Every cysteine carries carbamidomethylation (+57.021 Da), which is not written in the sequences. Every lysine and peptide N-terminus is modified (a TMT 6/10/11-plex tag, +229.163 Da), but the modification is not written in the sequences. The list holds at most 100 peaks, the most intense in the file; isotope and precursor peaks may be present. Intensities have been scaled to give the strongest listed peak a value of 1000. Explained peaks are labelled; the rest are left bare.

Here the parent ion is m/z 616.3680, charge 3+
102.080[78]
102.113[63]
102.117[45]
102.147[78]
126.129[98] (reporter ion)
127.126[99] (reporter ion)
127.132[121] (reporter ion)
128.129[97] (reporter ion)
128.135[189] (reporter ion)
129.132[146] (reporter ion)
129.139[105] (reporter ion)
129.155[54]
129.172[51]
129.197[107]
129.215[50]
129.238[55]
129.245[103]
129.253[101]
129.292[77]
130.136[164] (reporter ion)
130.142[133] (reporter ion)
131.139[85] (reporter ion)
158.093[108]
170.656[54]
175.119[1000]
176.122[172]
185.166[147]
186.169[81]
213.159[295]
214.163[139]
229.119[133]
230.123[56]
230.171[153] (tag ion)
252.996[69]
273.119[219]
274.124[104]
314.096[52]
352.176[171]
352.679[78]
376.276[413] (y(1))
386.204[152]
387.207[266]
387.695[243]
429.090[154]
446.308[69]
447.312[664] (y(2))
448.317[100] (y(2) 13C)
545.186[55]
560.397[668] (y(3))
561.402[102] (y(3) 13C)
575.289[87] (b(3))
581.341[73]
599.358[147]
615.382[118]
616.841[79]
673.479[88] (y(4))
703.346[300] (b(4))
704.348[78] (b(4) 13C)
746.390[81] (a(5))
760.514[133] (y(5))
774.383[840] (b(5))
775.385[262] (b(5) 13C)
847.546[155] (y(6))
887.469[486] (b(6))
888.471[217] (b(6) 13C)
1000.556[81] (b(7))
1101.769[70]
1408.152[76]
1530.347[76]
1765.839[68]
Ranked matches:
1. TDEQALLSSILAK | 0.99
PTMs: only the fixed ones
Chemical formula: C76[13C]8H145N17[15N]2O26
Explained intensity: 53%
Bond coverage: 10 of 12
Order not fixed by the main ion series: T1-E3

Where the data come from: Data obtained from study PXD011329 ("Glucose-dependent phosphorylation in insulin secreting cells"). Sampled organism(s): Rattus norvegicus. The sample was digested using trypsin. Instrument: LTQ Orbitrap Elite.